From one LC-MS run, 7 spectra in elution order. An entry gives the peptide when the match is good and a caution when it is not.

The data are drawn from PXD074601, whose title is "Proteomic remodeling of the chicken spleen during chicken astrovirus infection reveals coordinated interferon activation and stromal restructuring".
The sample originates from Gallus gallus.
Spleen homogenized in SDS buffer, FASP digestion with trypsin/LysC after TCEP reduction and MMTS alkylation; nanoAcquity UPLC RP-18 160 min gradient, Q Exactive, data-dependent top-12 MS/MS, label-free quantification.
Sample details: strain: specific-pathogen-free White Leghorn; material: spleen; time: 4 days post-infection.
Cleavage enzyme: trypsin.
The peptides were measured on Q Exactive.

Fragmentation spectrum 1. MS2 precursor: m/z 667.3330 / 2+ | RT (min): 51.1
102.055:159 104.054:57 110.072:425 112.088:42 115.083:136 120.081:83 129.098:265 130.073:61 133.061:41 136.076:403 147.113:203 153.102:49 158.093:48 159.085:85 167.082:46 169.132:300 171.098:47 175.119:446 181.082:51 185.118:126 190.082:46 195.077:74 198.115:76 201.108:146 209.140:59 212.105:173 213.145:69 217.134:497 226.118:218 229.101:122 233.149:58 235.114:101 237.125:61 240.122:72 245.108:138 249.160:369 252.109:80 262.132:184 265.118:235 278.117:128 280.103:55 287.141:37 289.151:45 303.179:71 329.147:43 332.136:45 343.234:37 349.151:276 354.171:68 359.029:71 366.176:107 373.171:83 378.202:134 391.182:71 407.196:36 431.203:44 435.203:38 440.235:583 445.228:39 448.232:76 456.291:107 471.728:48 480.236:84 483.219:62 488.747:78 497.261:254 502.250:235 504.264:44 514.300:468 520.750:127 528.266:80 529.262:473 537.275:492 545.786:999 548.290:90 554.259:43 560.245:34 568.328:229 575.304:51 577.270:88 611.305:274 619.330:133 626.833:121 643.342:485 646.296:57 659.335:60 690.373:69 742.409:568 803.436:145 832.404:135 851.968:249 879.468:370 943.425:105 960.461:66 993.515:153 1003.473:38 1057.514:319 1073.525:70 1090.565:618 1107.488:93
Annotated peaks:
147.113 → y1
391.182 → y3
504.264 → y4
575.304 → y5
832.404 → y7
960.461 → y8
1057.514 → y9
529.262 → y9++
373.171 → y3-H2O
471.728 → y8-H2O++
520.750 → y9-NH3++
249.160 → a2
102.055 → E immonium
136.076 → Y immonium
Interpretation: YIPQQEALEDK
Match probability: 85%
Other possibilities: nothing close
Precursor mass error: -3.5 ppm | Explained intensity: 16% | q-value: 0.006

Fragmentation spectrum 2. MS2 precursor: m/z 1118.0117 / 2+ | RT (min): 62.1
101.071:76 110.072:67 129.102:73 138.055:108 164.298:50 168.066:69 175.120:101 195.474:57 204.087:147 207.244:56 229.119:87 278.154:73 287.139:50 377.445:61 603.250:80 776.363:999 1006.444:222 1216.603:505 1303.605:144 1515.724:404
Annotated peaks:
278.154 → y2
776.363 → y7
1006.444 → y9
1216.603 → y11
1303.605 → y12
229.119 → b2
129.102 → y1-H2O
101.071 → Q immonium
Interpretation: IDGQTSSENSPLTEPTGNEMK
Match probability: 90%
Other possibilities: nothing close
Precursor mass error: +3.6 ppm | Explained intensity: 64% | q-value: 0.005

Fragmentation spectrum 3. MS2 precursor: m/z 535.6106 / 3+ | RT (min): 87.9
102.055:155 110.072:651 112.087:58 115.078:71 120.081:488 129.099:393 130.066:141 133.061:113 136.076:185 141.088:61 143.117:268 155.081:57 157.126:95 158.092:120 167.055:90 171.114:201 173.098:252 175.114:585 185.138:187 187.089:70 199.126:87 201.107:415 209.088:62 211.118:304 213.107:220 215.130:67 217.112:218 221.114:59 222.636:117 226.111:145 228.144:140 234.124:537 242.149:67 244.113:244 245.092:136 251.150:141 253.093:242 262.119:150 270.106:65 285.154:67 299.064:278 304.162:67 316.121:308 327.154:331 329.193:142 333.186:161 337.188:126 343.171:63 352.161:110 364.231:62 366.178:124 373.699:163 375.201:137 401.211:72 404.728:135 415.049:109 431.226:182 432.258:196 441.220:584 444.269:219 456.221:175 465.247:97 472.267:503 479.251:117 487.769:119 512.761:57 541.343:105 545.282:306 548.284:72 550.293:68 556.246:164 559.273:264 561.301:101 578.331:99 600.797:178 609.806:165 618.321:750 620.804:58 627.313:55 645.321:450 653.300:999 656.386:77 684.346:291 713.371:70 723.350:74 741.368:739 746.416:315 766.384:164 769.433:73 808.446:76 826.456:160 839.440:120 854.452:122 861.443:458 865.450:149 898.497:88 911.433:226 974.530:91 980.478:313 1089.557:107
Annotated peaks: no assignments
Interpretation: unidentified
Several fragments fit a peptide of similar m/z: ARPFPDGLAEDIDKGEVSAR [z=4] - b2 228.144, y3 333.186, y4 432.258, b4 472.267, y5 561.301, y6 618.321, b6 684.346, b7 741.368, y7 746.416, b8 854.452, y8 861.443, y9 974.530, y10 1089.557

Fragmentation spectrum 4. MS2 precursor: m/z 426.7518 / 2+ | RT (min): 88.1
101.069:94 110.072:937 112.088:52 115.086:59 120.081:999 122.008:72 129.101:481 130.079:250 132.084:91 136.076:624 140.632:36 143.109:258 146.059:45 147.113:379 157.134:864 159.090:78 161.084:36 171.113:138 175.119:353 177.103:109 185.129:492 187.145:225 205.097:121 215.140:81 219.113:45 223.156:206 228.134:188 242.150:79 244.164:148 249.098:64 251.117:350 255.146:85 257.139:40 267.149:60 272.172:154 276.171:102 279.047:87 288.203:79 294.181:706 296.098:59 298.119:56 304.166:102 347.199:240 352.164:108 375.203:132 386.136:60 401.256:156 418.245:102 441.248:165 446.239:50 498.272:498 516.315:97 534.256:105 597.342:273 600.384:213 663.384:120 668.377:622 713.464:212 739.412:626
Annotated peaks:
175.119 → y1
375.203 → y3
668.377 → y6
739.412 → y7
185.129 → b2
157.134 → a2
418.245 → p-NH3++
294.181 → PVP internal
112.088 → R-NH3 immonium
Interpretation: IAPVPEAR
Match probability: 40%
Other possibilities: nothing close

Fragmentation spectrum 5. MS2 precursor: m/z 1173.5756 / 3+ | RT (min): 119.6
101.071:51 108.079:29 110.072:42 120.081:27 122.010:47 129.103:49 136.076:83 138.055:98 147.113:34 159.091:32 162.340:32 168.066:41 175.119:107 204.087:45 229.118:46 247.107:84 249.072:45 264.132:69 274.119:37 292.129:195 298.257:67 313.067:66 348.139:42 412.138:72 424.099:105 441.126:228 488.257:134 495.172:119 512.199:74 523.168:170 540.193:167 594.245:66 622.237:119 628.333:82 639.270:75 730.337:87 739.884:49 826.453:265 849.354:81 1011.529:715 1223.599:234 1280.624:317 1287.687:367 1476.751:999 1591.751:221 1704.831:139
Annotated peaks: no assignments
Interpretation: unidentified

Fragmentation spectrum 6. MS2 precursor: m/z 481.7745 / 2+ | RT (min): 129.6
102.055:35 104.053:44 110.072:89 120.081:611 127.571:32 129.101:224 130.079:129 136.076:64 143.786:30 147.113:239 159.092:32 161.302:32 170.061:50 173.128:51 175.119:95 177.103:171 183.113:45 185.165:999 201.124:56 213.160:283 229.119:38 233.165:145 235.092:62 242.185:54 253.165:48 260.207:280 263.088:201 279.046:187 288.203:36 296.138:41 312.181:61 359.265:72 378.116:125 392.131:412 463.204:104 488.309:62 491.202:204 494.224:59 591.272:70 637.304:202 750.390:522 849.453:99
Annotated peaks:
147.113 → y1
359.265 → y3
488.309 → y4
637.304 → y5
750.390 → y6
849.453 → y7
213.160 → b2
129.101 → y1-H2O
242.185 → y2-H2O
185.165 → a2
378.116 → C[+45.9877]EV internal
392.131 → LC[+45.9877]E internal
491.202 → VLC[+45.9877]E internal
102.055 → E immonium
Interpretation: LVLC[+45.9877]EVLK
Match probability: 98%
Other possibilities: nothing close
Precursor mass error: +0.4 ppm | Explained intensity: 55% | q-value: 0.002

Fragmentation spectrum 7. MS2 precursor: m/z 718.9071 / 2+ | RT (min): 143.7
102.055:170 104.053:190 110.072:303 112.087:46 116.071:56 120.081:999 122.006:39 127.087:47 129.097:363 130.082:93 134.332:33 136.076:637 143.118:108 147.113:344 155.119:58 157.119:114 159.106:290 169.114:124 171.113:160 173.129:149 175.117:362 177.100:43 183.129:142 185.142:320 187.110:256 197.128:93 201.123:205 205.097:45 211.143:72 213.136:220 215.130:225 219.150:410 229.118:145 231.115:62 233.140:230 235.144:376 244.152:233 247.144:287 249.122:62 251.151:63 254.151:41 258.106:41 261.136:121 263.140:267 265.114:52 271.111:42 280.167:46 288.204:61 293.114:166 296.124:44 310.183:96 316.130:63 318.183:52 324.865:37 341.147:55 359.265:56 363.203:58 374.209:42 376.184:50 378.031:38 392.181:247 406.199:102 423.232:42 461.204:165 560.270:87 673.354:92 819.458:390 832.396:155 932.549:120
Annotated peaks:
147.113 → y1
359.265 → y3
819.458 → y7
932.549 → y8
263.140 → b2
392.181 → b3
235.144 → a2
406.199 → YEI internal
461.204 → PTFD internal
560.270 → PTFDV internal
673.354 → PTFDVL internal
102.055 → E immonium
120.081 → F immonium
136.076 → Y immonium
Interpretation: VYEILPTFDVLK
Match probability: 60%
Other possibilities: nothing close